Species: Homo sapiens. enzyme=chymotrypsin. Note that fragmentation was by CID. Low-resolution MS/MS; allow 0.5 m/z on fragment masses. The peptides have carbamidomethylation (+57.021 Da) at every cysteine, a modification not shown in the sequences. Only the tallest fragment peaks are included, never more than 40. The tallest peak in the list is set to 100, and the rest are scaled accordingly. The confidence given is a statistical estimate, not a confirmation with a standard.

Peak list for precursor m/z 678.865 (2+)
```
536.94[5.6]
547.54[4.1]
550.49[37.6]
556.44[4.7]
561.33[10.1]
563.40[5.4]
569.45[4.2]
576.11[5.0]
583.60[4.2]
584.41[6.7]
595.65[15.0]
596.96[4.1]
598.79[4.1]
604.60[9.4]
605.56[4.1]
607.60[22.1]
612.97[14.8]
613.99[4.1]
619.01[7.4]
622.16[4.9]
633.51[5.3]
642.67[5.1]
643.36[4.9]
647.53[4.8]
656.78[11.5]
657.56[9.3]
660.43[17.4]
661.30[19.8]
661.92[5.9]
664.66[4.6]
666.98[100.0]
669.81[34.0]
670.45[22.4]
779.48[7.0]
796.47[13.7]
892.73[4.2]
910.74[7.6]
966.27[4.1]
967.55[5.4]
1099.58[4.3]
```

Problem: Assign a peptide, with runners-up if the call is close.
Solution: QEVARIVGNSGLN
Confidence: firm

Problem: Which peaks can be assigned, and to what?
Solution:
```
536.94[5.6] unassigned
547.54[4.1] unassigned
550.49[37.6] y11++
556.44[4.7] unassigned
561.33[10.1] y6
563.40[5.4] unassigned
569.45[4.2] unassigned
576.11[5.0] unassigned
583.60[4.2] unassigned
584.41[6.7] b5
595.65[15.0] unassigned
596.96[4.1] unassigned
598.79[4.1] unassigned
604.60[9.4] unassigned
605.56[4.1] unassigned
607.60[22.1] unassigned
612.97[14.8] b12++
613.99[4.1] unassigned
619.01[7.4] unassigned
622.16[4.9] unassigned
633.51[5.3] unassigned
642.67[5.1] unassigned
643.36[4.9] y7-NH3
647.53[4.8] unassigned
656.78[11.5] unassigned
657.56[9.3] unassigned
660.43[17.4] y7
661.30[19.8] unassigned
661.92[5.9] unassigned
664.66[4.6] unassigned
666.98[100.0] unassigned
669.81[34.0] p-H2O++
670.45[22.4] unassigned
779.48[7.0] b7-NH3
796.47[13.7] b7
892.73[4.2] unassigned
910.74[7.6] unassigned
966.27[4.1] unassigned
967.55[5.4] b9
1099.58[4.3] y11
```

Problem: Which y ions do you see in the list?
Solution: y6, y7 and y11.

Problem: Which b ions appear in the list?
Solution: b5, b7, b9 and b12.

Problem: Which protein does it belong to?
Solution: Lysosomal protective protein (CTSA, P10619), residues 261 to 273.